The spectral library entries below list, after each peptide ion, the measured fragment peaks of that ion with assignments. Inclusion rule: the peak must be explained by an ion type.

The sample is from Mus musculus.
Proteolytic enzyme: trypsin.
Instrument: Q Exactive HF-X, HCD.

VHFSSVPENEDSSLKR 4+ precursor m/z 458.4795
175.119|100% <y1>
237.135|41% <b2>
540.260|34% <b5-H2O>
705.384|27% <y6>
587.787|24% <y10^2+>
948.471|23% <y8>
558.269|20% <b5>
392.196|18% <y10^3+>
303.213|17% <y2>
384.203|17% <b3>
341.144|12% <internal-PEN>
639.321|12% <b6-H2O>
366.198|11% <b3-H2O>
1077.506|11% <y9>
Posterior probability: 99%

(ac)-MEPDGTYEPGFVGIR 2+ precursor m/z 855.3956
745.436|100% <y7>
120.081|69% <immonium F>
136.076|29% <immonium Y>
175.119|28% <y1>
1037.541|28% <y9>
874.477|26% <y8>
270.109|20% <internal-PDG>
371.155|18% <internal-PDGT>
213.087|17% <internal-PD>
345.224|13% <y3>
1195.607|12% <y11>
1407.687|12% <y13>
663.260|12% <internal-PDGTYE>
704.348|12% <y13^2+>
695.342|9% <y13-H2O^2+>
444.293|7% <y4>
1310.641|7% <y12>
1138.599|7% <y10>
Posterior probability: 99%

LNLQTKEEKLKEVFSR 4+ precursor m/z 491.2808
637.332|100% <y5>
200.139|97% <a2>
747.415|73% <y12^2+>
228.135|68% <b2>
765.422|68% <y6>
508.285|66% <y4>
409.216|64% <y3>
748.401|41% <y6-NH3>
617.004|40% <y15^3+>
802.932|34% <y13-NH3^2+>
811.948|27% <y13^2+ isotope>
811.445|22% <y13^2+>
878.498|19% <y7>
Posterior probability: 99%